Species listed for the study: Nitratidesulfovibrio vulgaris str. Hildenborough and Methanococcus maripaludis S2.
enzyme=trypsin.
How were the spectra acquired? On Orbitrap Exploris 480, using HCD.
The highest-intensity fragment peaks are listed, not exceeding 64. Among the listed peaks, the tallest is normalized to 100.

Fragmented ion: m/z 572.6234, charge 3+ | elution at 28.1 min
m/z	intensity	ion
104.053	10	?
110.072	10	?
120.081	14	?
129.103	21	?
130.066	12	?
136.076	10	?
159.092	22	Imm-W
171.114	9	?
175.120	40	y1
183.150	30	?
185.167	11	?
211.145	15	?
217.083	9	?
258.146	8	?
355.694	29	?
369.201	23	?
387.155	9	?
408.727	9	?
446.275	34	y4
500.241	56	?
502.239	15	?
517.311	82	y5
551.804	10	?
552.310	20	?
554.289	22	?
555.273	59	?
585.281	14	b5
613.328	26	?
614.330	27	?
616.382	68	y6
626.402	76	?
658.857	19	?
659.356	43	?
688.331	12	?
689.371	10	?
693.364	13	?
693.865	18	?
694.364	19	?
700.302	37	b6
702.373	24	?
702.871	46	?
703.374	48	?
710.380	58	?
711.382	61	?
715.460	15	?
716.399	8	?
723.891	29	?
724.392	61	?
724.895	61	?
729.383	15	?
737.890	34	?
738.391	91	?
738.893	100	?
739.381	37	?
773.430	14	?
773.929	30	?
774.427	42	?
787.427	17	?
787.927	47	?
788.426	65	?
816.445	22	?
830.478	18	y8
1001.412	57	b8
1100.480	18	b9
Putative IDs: {"RNEGQDWDVVAASIR": "99%"}
PTMs: none; Chemical formula: C72H114N24O25; Monoisotopic mass: 1714.8387 Da; Mass error: +5.6 ppm; Matched intensity: 20%; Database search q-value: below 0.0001; Source protein: ParA family protein (DVU_2075, Q72AC2); Position in protein: 82-96; Measured neutral mass: 1714.848 Da; Order taken from the database: R1-Q5, A12-I14
Probable second peptide in the scan: VLSRFDRLDVDSAVPLMGHR, 4+, precursor 571.56. Ions: y3 = 369.201 | y4 = 500.241 | y5 = 613.328 | y6 = 710.380